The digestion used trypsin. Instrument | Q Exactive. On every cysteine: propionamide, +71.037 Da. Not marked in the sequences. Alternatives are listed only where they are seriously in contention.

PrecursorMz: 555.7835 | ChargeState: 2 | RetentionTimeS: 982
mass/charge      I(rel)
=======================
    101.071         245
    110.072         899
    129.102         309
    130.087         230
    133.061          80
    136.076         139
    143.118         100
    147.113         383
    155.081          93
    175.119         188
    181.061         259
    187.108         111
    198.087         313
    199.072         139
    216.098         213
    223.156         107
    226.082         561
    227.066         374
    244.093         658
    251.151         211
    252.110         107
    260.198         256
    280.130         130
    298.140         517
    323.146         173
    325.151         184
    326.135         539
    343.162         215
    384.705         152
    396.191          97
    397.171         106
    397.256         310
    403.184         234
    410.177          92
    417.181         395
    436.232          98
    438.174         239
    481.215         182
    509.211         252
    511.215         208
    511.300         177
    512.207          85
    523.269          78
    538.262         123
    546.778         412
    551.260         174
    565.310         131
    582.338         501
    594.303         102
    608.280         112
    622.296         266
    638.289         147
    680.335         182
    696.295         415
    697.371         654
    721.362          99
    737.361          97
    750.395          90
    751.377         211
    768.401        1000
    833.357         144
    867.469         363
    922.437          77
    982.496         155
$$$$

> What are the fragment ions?
- a1, 101.071
- imm. H, 110.072
- y1-H2O, 129.102
- y1-NH3, 130.087
- y1, 147.113
- a2, 216.098
- internal HL-CO, 223.156
- b2-H2O, 226.082
- b2-NH3, 227.066
- b2, 244.093
- internal HL, 251.151
- internal NH, 252.110
- y2, 260.198
- internal ANH, 323.146
- b3-H2O, 325.151
- b3-NH3, 326.135
- b3, 343.162
- y7 2+, 384.705
- b4-H2O, 396.191
- b4-NH3, 397.171
- y3, 397.256
- b8-H2O 2+, 417.181
- internal ANHL, 436.232
- internal DANH, 438.174
- b5-H2O, 511.215
- y4, 511.300
- prec-H2O 2+, 546.778
- y5-NH3, 565.310
- y5, 582.338
- y6-NH3, 680.335
- b7-H2O, 696.295
- y6, 697.371
- y7-H2O, 750.395
- y7-NH3, 751.377
- y7, 768.401
- b8-H2O, 833.357
- y8, 867.469
- y9, 982.496

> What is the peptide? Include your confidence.
QDVADANHLK
Confidence: secure, 99%

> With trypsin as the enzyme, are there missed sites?
No site was missed.